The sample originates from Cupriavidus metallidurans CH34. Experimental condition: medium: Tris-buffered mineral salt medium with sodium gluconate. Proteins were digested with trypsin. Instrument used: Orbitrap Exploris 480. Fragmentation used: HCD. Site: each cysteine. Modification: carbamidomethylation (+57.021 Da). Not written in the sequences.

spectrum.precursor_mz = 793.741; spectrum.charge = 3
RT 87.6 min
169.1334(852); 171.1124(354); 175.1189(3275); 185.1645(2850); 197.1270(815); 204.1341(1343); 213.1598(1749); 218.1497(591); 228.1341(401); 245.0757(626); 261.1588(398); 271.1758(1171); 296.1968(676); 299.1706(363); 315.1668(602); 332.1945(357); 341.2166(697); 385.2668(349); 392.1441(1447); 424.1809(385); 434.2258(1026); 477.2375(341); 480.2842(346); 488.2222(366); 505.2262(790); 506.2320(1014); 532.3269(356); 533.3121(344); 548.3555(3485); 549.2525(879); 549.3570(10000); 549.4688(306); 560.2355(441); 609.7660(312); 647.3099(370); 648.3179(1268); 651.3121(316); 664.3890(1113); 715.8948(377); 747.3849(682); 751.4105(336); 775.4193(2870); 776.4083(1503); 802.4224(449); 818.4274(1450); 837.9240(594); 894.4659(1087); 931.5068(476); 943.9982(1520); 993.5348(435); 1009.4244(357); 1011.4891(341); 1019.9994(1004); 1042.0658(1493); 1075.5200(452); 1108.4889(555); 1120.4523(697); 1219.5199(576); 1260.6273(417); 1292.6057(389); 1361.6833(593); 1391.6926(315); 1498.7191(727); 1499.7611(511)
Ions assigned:
| m/z | ion |
|---|---|
| 204.1341 | y2 |
| 434.2258 | y4 |
| 549.2525 | y5 |
| 648.3179 | y6 |
| 747.3849 | y7 |
| 818.4274 | y8 |
| 931.5068 | y9 |
| 1260.6273 | y12 |
| 1361.6833 | y13 |
| 1498.7191 | y14 |
| 1019.9994 | y20^2 |
| 213.1598 | b2 |
| 341.2166 | b3 |
| 315.1668 | y3-H2O |
| 1011.4891 | y20-NH3^2 |
| 1075.5200 | y21-NH3^2 |
| 185.1645 | a2 |
Match: IVQPDGATVHTDDVIAVVDTEGK
Match confidence: very strong, 99%
Formula: C102H167N27O38
Explained intensity: 26%
Cleavages seen: 12 of 22
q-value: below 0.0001
Protein match: Dihydrolipoyl dehydrogenase (lpdA2, Q1LFJ3)
Residues: 60-82
Measured neutral mass: 2378.201 Da